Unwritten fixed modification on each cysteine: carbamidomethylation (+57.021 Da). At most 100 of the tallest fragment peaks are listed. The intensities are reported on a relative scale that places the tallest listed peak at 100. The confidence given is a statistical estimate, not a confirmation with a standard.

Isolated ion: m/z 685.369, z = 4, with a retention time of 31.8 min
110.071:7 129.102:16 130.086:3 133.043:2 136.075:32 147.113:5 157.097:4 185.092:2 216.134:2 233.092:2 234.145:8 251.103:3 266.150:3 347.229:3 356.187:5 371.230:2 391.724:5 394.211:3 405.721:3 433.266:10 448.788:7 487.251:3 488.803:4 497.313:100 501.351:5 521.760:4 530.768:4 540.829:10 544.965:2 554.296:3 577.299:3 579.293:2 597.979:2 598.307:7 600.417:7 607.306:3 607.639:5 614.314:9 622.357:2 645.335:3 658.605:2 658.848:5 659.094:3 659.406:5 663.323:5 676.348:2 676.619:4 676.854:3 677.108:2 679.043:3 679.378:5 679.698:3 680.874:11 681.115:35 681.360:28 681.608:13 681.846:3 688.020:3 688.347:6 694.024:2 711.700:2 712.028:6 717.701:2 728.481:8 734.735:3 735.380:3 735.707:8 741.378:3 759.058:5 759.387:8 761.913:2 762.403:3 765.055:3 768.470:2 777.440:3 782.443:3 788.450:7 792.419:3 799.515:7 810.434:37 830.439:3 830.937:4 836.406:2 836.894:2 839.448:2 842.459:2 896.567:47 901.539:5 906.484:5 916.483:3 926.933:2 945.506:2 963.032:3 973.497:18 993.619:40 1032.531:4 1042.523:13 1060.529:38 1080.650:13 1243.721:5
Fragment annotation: 110.071 (imm. H), 129.102 (y1-H2O+), 130.086 (y1-NH3+), 133.043 (imm. C(cam)), 147.113 (y1+), 216.134 (y2-H2O+), 234.145 (y2+), 347.229 (y3+), 659.406 (y7+), 680.874 (p-H2O++++), 681.115 (p-NH3++++), 681.360 (p-NH3++++ isotope), 681.608 (p-NH3++++ 2nd isotope), 694.024 (b19+++), 717.701 (b20+++), 734.735 (y21+++), 741.378 (b21+++), 761.913 (b15-H2O++), 762.403 (b15-NH3++), 765.055 (b22+++), 788.450 (y8+), 830.439 (b16-H2O++), 830.937 (b16-NH3++), 839.448 (b16++), 901.539 (y9+), 916.483 (y17++)
Best hit: QGTHITVVAHSRPVGHCLEAAAVLSK, good
Mods: only the fixed ones; Calculated monoisotopic mass: 2737.4446 Da; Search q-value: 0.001; Source protein: Pyruvate dehydrogenase E1 component subunit beta, mitochondrial (Pdhb, Q9D051); Protein's organism: Mus musculus; Neutral mass: 2737.447 Da
Likely co-fragmented peptide: KLEEGGPVYSPPAQVVVRK [z=3] - 371.230 (b3+), 501.351 (y4+), 600.417 (y5+), 614.314 (b6+), 728.481 (y6+), 799.515 (y7+), 810.434 (b8+), 896.567 (y8+), 973.497 (b9+), 993.619 (y9+), 1060.529 (b10+), 1080.650 (y10+), 1243.721 (y11+)

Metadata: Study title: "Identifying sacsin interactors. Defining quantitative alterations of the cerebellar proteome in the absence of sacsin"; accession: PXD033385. Organisms in this study: Homo sapiens and Mus musculus. Experimental condition: strain: C57BL/6; material: cerebellum; genotype: Sacs knockout; extract: whole tissue lysate (8 M urea); method: Orbitrap Exploris 480. Protease: trypsin. These are HCD spectra.